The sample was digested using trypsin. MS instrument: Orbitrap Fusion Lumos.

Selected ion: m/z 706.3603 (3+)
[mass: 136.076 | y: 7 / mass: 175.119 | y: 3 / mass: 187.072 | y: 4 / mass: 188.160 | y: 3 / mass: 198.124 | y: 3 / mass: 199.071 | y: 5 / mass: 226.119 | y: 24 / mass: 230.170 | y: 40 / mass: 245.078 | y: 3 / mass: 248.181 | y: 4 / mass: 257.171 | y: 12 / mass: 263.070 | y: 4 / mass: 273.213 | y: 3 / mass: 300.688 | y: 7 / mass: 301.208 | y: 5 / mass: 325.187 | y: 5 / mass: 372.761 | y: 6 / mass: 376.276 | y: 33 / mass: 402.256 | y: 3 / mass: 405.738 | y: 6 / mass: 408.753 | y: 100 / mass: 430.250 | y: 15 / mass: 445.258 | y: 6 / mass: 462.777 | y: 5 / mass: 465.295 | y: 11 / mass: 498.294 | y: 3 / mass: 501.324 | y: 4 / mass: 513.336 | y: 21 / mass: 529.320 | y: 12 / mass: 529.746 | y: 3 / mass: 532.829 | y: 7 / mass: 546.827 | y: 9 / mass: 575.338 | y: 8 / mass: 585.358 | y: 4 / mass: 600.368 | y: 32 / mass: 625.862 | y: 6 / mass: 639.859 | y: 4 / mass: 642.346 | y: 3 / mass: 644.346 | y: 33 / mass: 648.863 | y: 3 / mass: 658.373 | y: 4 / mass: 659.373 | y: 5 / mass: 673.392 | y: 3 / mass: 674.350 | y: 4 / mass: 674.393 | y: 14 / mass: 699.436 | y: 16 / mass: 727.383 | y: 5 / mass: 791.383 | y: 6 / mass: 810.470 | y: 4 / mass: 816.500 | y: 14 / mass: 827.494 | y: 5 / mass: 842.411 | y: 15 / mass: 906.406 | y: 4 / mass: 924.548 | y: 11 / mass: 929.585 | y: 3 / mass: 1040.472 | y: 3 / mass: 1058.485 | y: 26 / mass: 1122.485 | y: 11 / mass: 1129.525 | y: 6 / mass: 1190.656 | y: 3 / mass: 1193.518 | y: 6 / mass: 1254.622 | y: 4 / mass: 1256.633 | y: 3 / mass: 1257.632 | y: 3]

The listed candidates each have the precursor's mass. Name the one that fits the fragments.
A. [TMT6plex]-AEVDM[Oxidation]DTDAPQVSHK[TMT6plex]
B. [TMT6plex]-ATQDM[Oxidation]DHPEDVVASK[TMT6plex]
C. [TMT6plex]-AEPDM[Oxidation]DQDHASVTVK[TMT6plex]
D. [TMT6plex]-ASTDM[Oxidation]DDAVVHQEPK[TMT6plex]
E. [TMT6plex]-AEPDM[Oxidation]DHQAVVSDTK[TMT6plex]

Candidate A. Counting the matched b and y ions gives 18 for A, 3 for B, 3 for C, 2 for D and 3 for E.

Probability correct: 0.99
Peak labels:
  376.276 y1 +K[TMT6plex]
  513.336 y2 +H
  257.171 y2++
  600.368 y3 +S
  300.688 y3++
  699.436 y4 +V
  827.494 y5 +Q
  924.548 y6 +P
  462.777 y6++
  498.294 y7++ +A
  301.208 b1 +[TMT6plex]-A
  430.250 b2 +E
  529.320 b3 +V
  644.346 b4 +D
  791.383 b5 +M[Oxidation]
  906.406 b6 +D
  1122.485 b8 +TD
  1193.518 b9 +A
  810.470 y5-NH3
  405.738 y5-NH3++
  727.383 b5-CH4SO
  842.411 b6-CH4SO
  1058.485 b8-CH4SO
  1129.525 b9-CH4SO
  273.213 a1
  402.256 a2
  501.324 a3
  325.187 internal-PQV
  230.170 tag ion